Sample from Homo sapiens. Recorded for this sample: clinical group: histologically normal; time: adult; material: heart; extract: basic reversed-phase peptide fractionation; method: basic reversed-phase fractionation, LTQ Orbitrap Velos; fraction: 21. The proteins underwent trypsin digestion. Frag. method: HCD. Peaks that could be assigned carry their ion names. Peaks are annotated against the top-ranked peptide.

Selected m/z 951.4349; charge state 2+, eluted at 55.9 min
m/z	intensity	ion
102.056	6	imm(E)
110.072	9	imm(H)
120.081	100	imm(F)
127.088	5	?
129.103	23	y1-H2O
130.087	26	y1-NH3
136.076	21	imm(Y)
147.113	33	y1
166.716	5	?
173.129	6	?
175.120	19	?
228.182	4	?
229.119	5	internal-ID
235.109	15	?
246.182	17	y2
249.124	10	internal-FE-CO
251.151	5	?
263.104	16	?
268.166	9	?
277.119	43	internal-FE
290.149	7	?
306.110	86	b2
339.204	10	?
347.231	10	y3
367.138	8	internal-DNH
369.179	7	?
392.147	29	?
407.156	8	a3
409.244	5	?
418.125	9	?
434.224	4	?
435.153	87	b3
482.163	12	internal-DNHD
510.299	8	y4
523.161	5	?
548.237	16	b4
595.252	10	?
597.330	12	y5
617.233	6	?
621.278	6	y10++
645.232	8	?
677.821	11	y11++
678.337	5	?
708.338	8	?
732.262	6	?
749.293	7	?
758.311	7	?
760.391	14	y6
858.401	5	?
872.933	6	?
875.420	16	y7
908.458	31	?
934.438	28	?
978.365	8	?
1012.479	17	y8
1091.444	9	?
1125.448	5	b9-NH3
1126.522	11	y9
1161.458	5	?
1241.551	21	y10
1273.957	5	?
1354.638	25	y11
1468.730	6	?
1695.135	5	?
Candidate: (+43.01)-DFEIIDNHDYSYTVK
Confidence: confident, 99%
PTMs: carbamylation on the N-terminus
Elemental formula: C85H120N20O30
Calculated mass: 1900.8479 Da
Matched intensity: 67%
Bonds covered: 13 of 14
Species: Homo sapiens
Measured neutral mass: 1900.855 Da
Stretches of unproven order: D1-F2